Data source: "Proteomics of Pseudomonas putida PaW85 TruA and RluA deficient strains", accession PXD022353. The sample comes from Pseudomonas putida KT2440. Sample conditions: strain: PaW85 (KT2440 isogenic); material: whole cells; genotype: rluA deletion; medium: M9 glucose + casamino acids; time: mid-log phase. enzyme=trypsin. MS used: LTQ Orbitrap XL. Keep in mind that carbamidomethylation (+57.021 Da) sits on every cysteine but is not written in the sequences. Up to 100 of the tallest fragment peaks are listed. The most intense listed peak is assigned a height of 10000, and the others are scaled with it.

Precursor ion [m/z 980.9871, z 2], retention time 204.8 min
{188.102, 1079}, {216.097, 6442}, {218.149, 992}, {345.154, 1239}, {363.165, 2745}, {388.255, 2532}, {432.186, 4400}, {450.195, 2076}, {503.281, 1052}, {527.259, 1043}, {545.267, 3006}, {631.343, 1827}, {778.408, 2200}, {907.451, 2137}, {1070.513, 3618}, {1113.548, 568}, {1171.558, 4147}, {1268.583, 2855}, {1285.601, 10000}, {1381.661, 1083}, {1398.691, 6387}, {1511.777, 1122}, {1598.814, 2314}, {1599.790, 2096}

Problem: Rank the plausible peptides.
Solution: NTFSLLNTYEFQDGLAK
How sure: almost certain

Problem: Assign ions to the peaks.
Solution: a2+ (188.10), b2+ (216.10), y2+ (218.15), b3-H2O+ (345.15), b3+ (363.17), y4+ (388.26), b4-H2O+ (432.19), b4+ (450.20), y5+ (503.28), b5-H2O+ (545.27), y6+ (631.34), y7+ (778.41), y8+ (907.45), y9+ (1070.51), y10+ (1171.56), y11-NH3+ (1268.58), y11+ (1285.60), y12-NH3+ (1381.66), y12+ (1398.69), y13+ (1511.78), y14+ (1598.81)